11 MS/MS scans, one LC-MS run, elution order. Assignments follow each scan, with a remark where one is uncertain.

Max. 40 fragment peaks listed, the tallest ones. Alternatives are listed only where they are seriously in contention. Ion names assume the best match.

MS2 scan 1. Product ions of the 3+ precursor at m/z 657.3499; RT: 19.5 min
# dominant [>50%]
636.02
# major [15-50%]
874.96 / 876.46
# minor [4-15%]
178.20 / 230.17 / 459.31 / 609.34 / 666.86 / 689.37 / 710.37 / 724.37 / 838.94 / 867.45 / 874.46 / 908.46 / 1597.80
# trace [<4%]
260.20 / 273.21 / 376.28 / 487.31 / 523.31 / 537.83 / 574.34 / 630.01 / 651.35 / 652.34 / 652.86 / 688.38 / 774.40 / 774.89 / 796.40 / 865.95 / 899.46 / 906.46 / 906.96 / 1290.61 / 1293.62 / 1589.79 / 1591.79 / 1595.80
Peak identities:
tag ion 230.17
y1 376.28
y2-CH4SO 459.31
b4 2+ 487.31
y2 523.31
y3-CH4SO 574.34
b6 2+ 609.34
precursor-CH4SO 3+ 636.02
precursor-H2O 3+ 651.35
b7 2+ 666.86
y4-CH4SO 689.37
b8 2+ 724.37
Matches:
1) K(+229.16)K(+229.16)EEEDDDM(+15.99)K(+229.16) - 0.55
2) (+229.16)-KK(+229.16)EEEDDDM(+15.99)K(+229.16) - 0.30
Localization is not certain.
Neutral mass: 1969.028 Da

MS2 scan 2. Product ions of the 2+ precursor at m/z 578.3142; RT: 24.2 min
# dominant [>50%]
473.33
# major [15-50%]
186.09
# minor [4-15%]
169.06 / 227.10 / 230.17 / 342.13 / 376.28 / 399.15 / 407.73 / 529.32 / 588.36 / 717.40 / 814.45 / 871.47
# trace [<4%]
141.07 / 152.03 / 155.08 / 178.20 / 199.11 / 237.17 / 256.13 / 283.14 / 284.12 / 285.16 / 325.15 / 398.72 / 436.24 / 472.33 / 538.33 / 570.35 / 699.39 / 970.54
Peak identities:
int GP 155.08
b2-NH3 169.06
b2 186.09
int PE-CO 199.11
int PE 227.10
tag ion 230.17
int GPE 284.12
b3 285.16
b4-NH3 325.15
int PED 342.13
y1 376.28
y5-H2O 2+ 398.72
int GPED 399.15
y5 2+ 407.73
y6 2+ 436.24
y2 473.33
y3-H2O 570.35
y3 588.36
y4-H2O 699.39
y4 717.40
y5 814.45
y6 871.47
y7 970.54
Matches:
1) GQVGPEDPK(+229.16) - 0.99
Mass error: +0.3 ppm
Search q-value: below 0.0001
From protein: Opioid growth factor receptor (Ogfr, Q99PG2)
Neutral mass: 1154.614 Da
Order not shown by the fragments: G1-Q2

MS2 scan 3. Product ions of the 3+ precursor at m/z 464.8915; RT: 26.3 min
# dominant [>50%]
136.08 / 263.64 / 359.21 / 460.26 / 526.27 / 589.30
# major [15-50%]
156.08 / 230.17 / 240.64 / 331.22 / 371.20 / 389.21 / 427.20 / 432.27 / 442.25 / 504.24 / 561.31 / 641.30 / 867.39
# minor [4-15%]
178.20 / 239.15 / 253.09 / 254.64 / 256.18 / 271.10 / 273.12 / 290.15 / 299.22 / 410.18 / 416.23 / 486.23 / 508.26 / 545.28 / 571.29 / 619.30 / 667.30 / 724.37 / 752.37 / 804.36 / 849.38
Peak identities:
Y immonium 136.08
y1 156.08
tag ion 230.17
y2-H2O 253.09
y4-H2O 2+ 254.64
int VR 256.18
y4 2+ 263.64
y2 271.10
a1 331.22
b1 359.21
int DVR 371.20
y3-NH3 410.18
y3 427.20
a2 432.27
b2-H2O 442.25
b2 460.26
int DVRD 486.23
y4-H2O 508.26
y4 526.27
a3 561.31
b3-H2O 571.29
b3 589.30
b8 2+ 619.30
y5 641.30
a4 724.37
b4 752.37
y6 804.36
b5-H2O 849.38
b5 867.39
Matches:
1) (+229.16)-ETEYDVRDH - 0.99
Mass error: +0.5 ppm
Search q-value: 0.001
From protein: Arginase-1 (Arg1, Q61176)
Neutral mass: 1391.653 Da
Order not shown by the fragments: none

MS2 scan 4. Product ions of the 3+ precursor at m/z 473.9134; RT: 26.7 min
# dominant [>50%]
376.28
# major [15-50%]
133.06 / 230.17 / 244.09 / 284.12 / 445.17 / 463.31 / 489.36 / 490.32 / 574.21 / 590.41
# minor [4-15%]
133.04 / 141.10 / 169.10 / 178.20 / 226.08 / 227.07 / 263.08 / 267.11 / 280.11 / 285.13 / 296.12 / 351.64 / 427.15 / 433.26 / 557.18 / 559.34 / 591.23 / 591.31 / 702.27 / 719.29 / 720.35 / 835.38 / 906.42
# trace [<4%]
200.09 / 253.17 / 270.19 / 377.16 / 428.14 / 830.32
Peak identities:
a1 133.04
tag ion 230.17
int HE 267.11
a2 280.11
int FH 285.13
b5 2+ 351.64
y1 376.28
b3-H2O 427.15
b3 445.17
y2 489.36
b4 574.21
y3 590.41
b5 702.27
b6 830.32
Matches:
1) C(+57.02)FHEQQTLK(+229.16) - 0.99
Mass error: +0.3 ppm
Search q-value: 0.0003
From protein: Selenocysteine lyase (Scly, Q9JLI6)
Neutral mass: 1418.718 Da
Order not shown by the fragments: C1-H3

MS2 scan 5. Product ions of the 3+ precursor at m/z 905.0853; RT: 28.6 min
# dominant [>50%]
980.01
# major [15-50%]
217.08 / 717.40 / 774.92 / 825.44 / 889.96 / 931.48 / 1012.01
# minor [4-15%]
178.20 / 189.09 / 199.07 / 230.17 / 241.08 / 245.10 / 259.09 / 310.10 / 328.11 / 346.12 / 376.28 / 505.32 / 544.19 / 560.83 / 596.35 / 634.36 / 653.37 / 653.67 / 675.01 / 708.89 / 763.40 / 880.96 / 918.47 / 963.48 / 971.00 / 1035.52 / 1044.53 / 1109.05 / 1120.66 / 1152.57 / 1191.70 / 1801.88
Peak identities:
a2 189.09
b2-H2O 199.07
b2 217.08
tag ion 230.17
int EE-H2O 241.08
int PM(+15.99) 245.10
int EE 259.09
b3-H2O 328.11
b3 346.12
y1 376.28
y2 505.32
b5-H2O 544.19
y5 2+ 560.83
y6 2+ 596.35
y3 634.36
y7 2+ 653.37
y8-NH3 2+ 708.89
y8 2+ 717.40
y4 763.40
y9 2+ 774.92
y10 2+ 825.44
y11-H2O 2+ 880.96
y11 2+ 889.96
y12-CH4SO 2+ 931.48
y12 2+ 963.48
y13-CH4SO 2+ 980.01
y13 2+ 1012.01
y5 1120.66
y6 1191.70
Matches:
1) SEESEEPM(+15.99)ETDQNAK(+229.16)EEEK(+229.16) - 0.98
Mass error: +0.6 ppm
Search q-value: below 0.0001
From protein: Heat shock 70 kDa protein 4 (Hspa4, Q61316)
Neutral mass: 2712.234 Da
Order not shown by the fragments: S1-E2, S4-E6

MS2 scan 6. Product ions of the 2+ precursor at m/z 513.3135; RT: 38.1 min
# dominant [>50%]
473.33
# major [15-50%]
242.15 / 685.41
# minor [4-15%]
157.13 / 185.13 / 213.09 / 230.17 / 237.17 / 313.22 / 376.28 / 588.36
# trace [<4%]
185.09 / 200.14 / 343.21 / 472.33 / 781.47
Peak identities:
a2 157.13
int PD-CO 185.09
b2 185.13
int PD 213.09
tag ion 230.17
b3 242.15
y4 2+ 343.21
y1 376.28
y2 473.33
y3 588.36
y4 685.41
Matches:
1) LAGVPDPK(+229.16) - 0.99
Mass error: +0.4 ppm
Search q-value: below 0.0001
From protein: Glycerol-3-phosphate phosphatase (Pgp, Q8CHP8)
Neutral mass: 1024.612 Da
Order not shown by the fragments: L1-A2

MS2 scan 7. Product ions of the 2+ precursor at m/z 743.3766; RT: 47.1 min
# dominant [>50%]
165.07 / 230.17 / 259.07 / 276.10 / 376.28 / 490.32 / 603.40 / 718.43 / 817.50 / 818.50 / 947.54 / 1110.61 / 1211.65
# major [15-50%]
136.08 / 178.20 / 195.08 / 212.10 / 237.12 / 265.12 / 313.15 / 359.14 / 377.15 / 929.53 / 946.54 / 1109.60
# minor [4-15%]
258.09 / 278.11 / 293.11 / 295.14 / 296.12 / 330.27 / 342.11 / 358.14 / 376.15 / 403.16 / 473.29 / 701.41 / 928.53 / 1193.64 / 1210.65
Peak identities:
Y immonium 136.08
b2-CH4SO 212.10
tag ion 230.17
int TY-CO 237.12
b2-H2O 258.09
b2-NH3 259.07
int TY 265.12
b2 276.10
int YE 293.11
b3-CH4SO 313.15
b3-H2O 359.14
y1 376.28
b3 377.15
y2-NH3 473.29
y2 490.32
y3 603.40
y4-NH3 701.41
y4 718.43
y5 817.50
y6-H2O 928.53
y6 946.54
y7 1109.60
y8 1210.65
Matches:
1) M(+15.99)QTYEVDLNK(+229.16) - 0.99
Mass error: +0.2 ppm
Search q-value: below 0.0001
From protein: Succinate dehydrogenase [ubiquinone] iron-sulfur subunit, mitochondrial (Sdhb, Q9CQA3)
Neutral mass: 1484.739 Da
Order not shown by the fragments: M1-Q2

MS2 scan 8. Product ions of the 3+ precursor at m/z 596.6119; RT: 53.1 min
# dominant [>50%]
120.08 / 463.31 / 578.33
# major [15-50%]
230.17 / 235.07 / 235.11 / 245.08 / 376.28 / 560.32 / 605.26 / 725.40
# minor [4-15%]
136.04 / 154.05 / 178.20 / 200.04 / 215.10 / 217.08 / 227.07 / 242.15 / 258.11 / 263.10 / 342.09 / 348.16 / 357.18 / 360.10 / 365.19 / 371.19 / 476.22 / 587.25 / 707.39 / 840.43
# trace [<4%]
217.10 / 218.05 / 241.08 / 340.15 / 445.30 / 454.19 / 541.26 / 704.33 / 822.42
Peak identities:
F immonium 120.08
int VD 215.10
int DE-CO 217.08
int DE-H2O 227.07
tag ion 230.17
b2 235.07
int DF-CO 235.11
int IQ 242.15
int DE 245.08
int QE 258.11
int DF 263.10
int DED-H2O 342.09
b3 348.16
int QEV 357.18
int DED 360.10
int IQE 371.19
y1 376.28
y2-H2O 445.30
y2 463.31
b4 476.22
b5-CH4SO 541.26
y3-H2O 560.32
y3 578.33
b5-H2O 587.25
b5 605.26
b6 704.33
y4-H2O 707.39
y4 725.40
y5-H2O 822.42
y5 840.43
Matches:
1) SM(+15.99)IQEVDEDFDSK(+229.16) - 0.99
Mass error: +0.3 ppm
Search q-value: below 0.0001
From protein: EF-hand domain-containing protein D2 (Efhd2, Q9D8Y0)
Neutral mass: 1786.814 Da
Order not shown by the fragments: S1-M2, D7-E8

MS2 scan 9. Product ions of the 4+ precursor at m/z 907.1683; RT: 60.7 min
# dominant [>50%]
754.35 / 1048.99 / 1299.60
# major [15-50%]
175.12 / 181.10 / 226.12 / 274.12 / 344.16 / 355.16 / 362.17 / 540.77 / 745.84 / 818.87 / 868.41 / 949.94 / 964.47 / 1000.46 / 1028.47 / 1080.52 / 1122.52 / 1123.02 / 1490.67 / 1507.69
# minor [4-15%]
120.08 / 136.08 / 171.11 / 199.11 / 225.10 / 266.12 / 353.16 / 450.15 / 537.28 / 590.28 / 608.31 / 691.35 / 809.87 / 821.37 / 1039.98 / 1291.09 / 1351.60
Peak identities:
F immonium 120.08
Y immonium 136.08
int PT-CO 171.11
y1 175.12
int PT-H2O 181.10
int PT 199.11
int SH 225.10
int QP 226.12
int HQ 266.12
b2 274.12
int PTY-H2O 344.16
int SHQ 353.16
int PQE 355.16
int PTY 362.17
int C(+57.02)M(+15.99)AA 450.15
y8 2+ 540.77
int PTYVE 590.28
y12-NH3 2+ 745.84
y12 2+ 754.35
y13-H2O 2+ 809.87
y13 2+ 818.87
y6-NH3 821.37
y14 2+ 868.41
y15 2+ 949.94
b9-CH4SO 964.47
y16 2+ 1000.46
b9 1028.47
y17-H2O 2+ 1039.98
y17 2+ 1048.99
y8 1080.52
y18 2+ 1122.52
y18 2+ iso1 1123.02
y21-NH3 2+ 1291.09
y21 2+ 1299.60
y12-NH3 1490.67
y12 1507.69
Matches:
1) LC(+57.02)M(+15.99)AALSHQPQEFPTYVEPTNDEIC(+57.02)EAFRR - 0.85
2) LC(+57.02)MAALSH(+15.99)QPQEFPTYVEPTNDEIC(+57.02)EAFRR - 0.05
Localization is not certain.
Mass error: +0.1 ppm
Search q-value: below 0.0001
From protein: Vitamin D-binding protein (Gc, P21614)
Neutral mass: 3624.644 Da
Order not shown by the fragments: L1-C2, M3-Q9, P10-E12, P19-D22, E23-R29

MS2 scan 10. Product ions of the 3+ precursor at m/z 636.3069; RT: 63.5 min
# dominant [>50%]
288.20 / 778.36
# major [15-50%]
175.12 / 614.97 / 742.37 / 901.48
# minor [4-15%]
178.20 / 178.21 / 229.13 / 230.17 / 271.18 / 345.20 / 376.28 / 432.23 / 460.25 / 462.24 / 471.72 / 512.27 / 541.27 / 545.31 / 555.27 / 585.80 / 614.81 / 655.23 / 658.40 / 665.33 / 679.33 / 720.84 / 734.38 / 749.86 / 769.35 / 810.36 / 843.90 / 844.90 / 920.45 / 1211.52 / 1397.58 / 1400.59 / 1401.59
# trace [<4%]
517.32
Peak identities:
y1 175.12
tag ion 230.17
y2-NH3 271.18
y2 288.20
b1 345.20
b2 432.23
a3 517.32
b3 545.31
precursor-CH4SO 3+ 614.97
b4 658.40
y6-CH4SO 734.38
b6 901.48
Matches:
1) (+229.16)-DSLLQDGEFTM(+15.99)DLR and a sodium ion in place of a proton (+21.982 Da), position not fixed by the fragments - 0.90
From protein: Profilin-1 (Pfn1, P62962)
Neutral mass: 1905.899 Da

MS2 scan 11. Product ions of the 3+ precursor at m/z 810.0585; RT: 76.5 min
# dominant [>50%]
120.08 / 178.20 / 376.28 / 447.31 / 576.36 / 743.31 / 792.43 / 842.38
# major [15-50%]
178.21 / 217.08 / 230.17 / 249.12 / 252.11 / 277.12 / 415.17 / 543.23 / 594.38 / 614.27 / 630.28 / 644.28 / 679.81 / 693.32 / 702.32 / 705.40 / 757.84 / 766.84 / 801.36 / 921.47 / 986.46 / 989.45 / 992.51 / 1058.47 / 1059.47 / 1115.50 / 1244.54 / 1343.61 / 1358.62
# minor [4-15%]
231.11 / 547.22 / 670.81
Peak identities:
F immonium 120.08
int ES 217.08
tag ion 230.17
b2 252.11
y1 376.28
b3 415.17
y2 447.31
b4 543.23
y3 576.36
b5 614.27
y4 705.40
b6 743.31
y5 792.43
b7 842.38
y6 921.47
b8 989.45
y7 992.51
b9-H2O 1058.47
b9-H2O iso1 1059.47
Matches:
1) NHYQAEVFSVNFAESEEAK(+229.16) - 0.99
Mass error: -0.4 ppm
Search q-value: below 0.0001
Neutral mass: 2427.154 Da
Order not shown by the fragments: N1-H2, S9-F12

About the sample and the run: Sample species: Mus musculus. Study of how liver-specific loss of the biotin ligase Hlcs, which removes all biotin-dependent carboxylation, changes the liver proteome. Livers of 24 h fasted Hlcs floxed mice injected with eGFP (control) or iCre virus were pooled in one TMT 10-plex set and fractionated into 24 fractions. Experimental condition: run type: fraction series; material: liver; genotype: Hlcs floxed; time: 24 h fasted; tmt mix: eGFP-injected control and iCre-injected Hlcs liver knockout; fraction: 21. Enzyme used for proteolysis: trypsin. These are HCD spectra acquired on Orbitrap Fusion Lumos.